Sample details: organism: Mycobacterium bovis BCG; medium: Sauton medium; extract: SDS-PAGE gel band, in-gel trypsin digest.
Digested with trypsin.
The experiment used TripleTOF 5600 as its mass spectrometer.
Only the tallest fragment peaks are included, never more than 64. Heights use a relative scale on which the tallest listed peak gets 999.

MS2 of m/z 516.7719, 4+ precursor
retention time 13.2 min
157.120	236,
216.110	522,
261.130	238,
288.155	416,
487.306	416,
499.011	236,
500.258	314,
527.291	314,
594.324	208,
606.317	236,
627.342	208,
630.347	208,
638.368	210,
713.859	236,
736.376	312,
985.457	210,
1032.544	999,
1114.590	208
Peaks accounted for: 1032.544 is b9, 288.155 is internal-SIS, 736.376 is b14-H2O²⁺, 594.324 is b5-H2O, 630.347 is b12²⁺
ID: RNEVISFVSGGLDDLSISR (prob. 0.60)
Observed mass: 2063.058 Da